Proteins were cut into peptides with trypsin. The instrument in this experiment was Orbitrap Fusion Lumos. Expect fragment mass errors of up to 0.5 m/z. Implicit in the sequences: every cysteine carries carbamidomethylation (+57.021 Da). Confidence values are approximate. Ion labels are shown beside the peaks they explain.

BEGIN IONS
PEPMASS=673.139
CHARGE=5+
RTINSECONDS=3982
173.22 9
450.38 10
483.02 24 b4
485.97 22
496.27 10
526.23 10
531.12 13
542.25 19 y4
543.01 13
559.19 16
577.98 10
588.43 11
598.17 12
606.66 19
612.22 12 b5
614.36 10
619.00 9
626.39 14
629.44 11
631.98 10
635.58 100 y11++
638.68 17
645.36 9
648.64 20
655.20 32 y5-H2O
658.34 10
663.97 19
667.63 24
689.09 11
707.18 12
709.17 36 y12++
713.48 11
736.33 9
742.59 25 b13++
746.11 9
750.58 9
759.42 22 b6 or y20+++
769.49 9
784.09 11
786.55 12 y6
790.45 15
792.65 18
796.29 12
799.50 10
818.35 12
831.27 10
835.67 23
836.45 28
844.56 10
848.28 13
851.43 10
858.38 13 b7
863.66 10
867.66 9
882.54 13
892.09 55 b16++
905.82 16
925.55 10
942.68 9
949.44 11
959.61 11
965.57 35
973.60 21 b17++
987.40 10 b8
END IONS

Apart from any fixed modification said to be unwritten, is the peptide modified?
No reportable modification.

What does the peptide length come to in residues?
29 residues long.

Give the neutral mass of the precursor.
3360.659 Da. Working: subtract the proton mass 1.00728 from the m/z, then multiply by 5.

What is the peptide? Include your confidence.
SEHEEFVEVGRLAPSDYFGEIALLMNRPR (confidence 0.99)

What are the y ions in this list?
y4, y6, y11 and y12.

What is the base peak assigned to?
m/z 635.58 is labelled y11++, which refers to the last 11 residues (GEIALLMNRPR), charge 2+.

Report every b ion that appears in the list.
b4, b5, b7, b8, b13, b16 and b17.